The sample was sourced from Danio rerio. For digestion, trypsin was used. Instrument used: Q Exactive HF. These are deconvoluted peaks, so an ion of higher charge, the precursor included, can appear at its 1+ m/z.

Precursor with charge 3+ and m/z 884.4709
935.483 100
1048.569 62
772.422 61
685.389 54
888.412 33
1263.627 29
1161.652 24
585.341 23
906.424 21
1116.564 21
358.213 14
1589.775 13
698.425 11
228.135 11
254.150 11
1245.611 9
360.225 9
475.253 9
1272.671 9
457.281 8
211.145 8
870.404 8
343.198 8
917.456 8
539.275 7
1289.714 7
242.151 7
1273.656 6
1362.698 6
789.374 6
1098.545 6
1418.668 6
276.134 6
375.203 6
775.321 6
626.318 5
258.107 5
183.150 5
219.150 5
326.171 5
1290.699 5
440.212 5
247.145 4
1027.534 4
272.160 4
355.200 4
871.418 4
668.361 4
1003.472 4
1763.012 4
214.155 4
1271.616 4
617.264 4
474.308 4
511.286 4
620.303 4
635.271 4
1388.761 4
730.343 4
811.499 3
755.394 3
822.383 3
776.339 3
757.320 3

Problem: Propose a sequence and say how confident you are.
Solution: GTIASM(+15.99)DTIPLFVQLLYSPLDNVK
Certainty: 99%
Not ruled out: none

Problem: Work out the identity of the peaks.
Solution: 183.15 = int IP-CO, 211.15 = int IP, 214.16 = int QL-CO, 219.15 = int FV-CO, 228.14 = int VQ, 242.15 = int QL, 247.15 = int FV, 254.15 = b3-H2O, 272.16 = b3, 326.17 = int PLD, 343.20 = b4, 358.21 = int PLF, 360.23 = y3, 375.20 = int FVQ, 440.21 = int PLDN, 457.28 = int PLFV, 475.25 = y4, 585.34 = int PLFVQ, 668.36 = y6-NH3, 685.39 = y6, 698.43 = int PLFVQL, 755.39 = y7-NH3, 772.42 = y7, 888.41 = b9-H2O, 906.42 = b9, 935.48 = y8, 1003.47 = b10, 1048.57 = y9, 1098.55 = b11-H2O, 1116.56 = b11, 1161.65 = y10, 1245.61 = b12-H2O, 1263.63 = b12, 1289.71 = y11, 1362.70 = b13

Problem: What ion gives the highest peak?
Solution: The peak at m/z 935.483 is the ion y8, which here means the last 8 residues (YSPLDNVK), charge 1+.